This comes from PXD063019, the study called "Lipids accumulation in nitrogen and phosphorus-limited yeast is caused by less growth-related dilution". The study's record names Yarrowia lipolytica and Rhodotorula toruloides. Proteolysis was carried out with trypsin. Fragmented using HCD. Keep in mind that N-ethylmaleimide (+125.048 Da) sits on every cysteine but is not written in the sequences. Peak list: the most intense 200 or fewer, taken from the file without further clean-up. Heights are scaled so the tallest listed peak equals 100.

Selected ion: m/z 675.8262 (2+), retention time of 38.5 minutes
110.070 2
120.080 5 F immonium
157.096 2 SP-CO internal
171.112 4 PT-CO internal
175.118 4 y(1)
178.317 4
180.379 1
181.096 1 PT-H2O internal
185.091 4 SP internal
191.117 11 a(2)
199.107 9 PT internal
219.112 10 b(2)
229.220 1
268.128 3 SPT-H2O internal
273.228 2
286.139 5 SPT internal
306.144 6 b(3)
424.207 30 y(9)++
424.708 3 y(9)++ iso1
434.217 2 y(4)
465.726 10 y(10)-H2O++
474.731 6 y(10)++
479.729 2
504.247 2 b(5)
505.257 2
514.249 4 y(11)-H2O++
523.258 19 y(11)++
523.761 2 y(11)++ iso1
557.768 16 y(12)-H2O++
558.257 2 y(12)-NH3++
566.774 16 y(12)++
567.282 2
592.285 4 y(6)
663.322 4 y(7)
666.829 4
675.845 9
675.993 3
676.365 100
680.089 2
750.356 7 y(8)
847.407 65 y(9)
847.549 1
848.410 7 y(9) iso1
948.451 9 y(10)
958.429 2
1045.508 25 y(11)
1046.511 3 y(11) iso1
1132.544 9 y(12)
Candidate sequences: {"AFSPTPSASAGMAR": "99%"}
Molecular formula: C57H91N17O19S | Error: -1.4 ppm | Matched intensity: 70% | Bond coverage: 9 of 13 | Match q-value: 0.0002 | Protein: BY PROTMAP: gi|472585892|gb|EMS23434.1| Heat shock factor (HSF)-type transcription factor [Rhodosporidium toruloides NP11] gi|647395709|emb|CDR37350.1| RHTO0S02e13784g1_1 [Rhodosporidium toruloides] (FGENESH: predicted gene_5.91, A0A0K3CDQ5) | Neutral mass: 1349.638 Da | Residues whose order the peaks leave open: A1-F2, S9-A10, G11-A13